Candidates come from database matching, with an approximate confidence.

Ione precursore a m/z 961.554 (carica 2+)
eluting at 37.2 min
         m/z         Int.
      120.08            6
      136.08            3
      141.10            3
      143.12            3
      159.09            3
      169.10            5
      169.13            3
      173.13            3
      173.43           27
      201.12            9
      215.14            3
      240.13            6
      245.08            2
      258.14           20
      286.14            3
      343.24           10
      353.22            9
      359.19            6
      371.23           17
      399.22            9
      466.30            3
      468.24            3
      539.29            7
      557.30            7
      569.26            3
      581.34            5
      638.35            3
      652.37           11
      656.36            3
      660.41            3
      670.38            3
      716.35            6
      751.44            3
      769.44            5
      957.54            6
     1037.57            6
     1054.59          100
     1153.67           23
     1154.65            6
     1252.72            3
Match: SLGLIDAVVPPAELVTTAR, fairly confident
Molecular formula: C86H148N22O27
Calculated mass: 1921.0884 Da
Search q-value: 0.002
Specificity: one end was not made by the enzyme
Residues the ladder does not order: S1-L2, I5-A7, P11-E13, L14-R19
Peak annotations: 141.10 = int PA-CO; 169.10 = int PA; 173.13 = a2; 201.12 = b2; 240.13 = b3-H2O; 258.14 = b3; 286.14 = int DAV; 343.24 = a4; 353.22 = b4-H2O; 371.23 = b4; 399.22 = int GLID; 466.30 = b5-H2O; 581.34 = b6-H2O; 652.37 = b7-H2O; 660.41 = y6; 670.38 = b7; 751.44 = b8-H2O; 769.44 = b8; 957.54 = y9; 1037.57 = y10-NH3; 1054.59 = y10; 1153.67 = y11; 1252.72 = y12

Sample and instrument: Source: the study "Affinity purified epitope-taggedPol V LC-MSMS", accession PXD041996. The specimen is from Arabidopsis thaliana. Sample conditions: strain: T87 cell line; material: cultured cells; genotype: stably expressing 3xFLAG-10xHis-NRPE1 and GFP; extract: anti-FLAG affinity purified Pol V complex; medium: JPL3 medium. The peptides result from digestion with trypsin. Precursors were fragmented using HCD; instrument: Q Exactive.